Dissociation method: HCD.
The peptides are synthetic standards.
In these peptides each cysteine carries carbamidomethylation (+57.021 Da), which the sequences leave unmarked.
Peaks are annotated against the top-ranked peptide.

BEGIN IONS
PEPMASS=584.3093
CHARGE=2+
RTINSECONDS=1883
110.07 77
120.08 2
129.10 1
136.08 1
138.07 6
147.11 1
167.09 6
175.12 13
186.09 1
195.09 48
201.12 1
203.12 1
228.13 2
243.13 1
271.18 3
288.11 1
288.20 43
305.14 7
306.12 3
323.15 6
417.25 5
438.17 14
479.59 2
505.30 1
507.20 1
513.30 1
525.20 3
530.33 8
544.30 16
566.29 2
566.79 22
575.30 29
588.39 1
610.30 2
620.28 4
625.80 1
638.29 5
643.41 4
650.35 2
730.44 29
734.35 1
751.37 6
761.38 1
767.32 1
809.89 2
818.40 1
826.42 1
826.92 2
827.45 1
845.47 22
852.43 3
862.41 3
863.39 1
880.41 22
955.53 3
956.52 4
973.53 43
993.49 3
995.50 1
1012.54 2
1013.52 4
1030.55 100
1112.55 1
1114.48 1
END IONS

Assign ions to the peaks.
175.12 -> y1; 288.20 -> y2; 417.25 -> y3; 530.33 -> y4; 643.41 -> y5; 730.44 -> y6; 845.47 -> y7; 973.53 -> y8; 1030.55 -> y9; 195.09 -> b2; 323.15 -> b3; 438.17 -> b4; 525.20 -> b5; 638.29 -> b6; 751.37 -> b7; 880.41 -> b8; 993.49 -> b9; 271.18 -> y2-NH3; 513.30 -> y4-NH3; 955.53 -> y8-H2O; 1012.54 -> y9-H2O; 1013.52 -> y9-NH3; 305.14 -> b3-H2O; 306.12 -> b3-NH3; 507.20 -> b5-H2O; 620.28 -> b6-H2O; 734.35 -> b7-NH3; 862.41 -> b8-H2O; 863.39 -> b8-NH3; 167.09 -> a2; 610.30 -> a6; 852.43 -> a8; 575.30 -> prec-H2O^2; 186.09 -> int. GQ; 201.12 -> int. SI; 243.13 -> int. LE; 110.07 -> Imm-H

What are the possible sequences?
HGQDSILEIR [0.99]